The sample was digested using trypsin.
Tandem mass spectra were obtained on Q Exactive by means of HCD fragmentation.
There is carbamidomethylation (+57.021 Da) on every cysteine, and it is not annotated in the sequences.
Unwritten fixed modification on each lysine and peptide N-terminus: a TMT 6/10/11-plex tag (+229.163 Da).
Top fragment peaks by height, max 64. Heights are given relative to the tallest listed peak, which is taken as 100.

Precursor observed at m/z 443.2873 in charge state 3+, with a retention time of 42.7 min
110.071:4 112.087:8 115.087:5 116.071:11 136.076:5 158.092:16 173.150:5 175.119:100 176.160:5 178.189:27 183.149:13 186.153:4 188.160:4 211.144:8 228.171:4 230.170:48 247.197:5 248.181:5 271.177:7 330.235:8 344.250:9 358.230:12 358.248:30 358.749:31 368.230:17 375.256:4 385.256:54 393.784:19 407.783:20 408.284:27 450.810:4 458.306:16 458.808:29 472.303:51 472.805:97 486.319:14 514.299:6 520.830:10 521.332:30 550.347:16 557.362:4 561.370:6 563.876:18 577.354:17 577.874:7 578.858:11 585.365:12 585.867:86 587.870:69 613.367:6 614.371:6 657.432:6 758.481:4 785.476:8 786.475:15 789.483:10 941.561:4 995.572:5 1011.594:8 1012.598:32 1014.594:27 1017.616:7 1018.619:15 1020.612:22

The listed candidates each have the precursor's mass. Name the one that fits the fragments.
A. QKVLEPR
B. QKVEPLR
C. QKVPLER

B, i.e. QKVEPLR.

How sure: secure
What each peak is: 175.119 is y1 | 385.256 is y3 | 514.299 is y4 | 613.367 is y5 | 358.230 is b1 | 358.248 is b2(2+) | 407.783 is b3(2+) | 472.303 is b4(2+) | 520.830 is b5(2+) | 158.092 is y1-NH3 | 271.177 is y2-NH3 | 368.230 is y3-NH3 | 330.235 is a1 | 112.087 is imm(R-NH3) | 230.170 is cleaved tag